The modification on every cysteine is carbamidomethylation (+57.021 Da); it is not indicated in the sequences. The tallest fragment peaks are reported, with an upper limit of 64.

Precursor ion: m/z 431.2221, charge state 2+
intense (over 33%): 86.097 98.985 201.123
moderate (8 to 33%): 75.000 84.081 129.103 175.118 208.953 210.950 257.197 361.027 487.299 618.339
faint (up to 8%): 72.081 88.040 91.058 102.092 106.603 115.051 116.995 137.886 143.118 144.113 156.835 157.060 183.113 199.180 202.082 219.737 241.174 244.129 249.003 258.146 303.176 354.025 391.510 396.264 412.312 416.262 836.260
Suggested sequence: KDSN(+0.98)QIR
Certainty: 95%
Modifications: deamidation on N4
Theoretical neutral mass: 860.4352 Da
Identified fragments:
84.081  imm. K-NH3
86.097  imm. L/I
88.040  imm. D
175.118  y1
244.129  b2
303.176  a3
416.262  y3
618.339  y5

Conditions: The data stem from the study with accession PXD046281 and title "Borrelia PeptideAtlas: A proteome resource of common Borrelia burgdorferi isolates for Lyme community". The sample derives from Borreliella burgdorferi.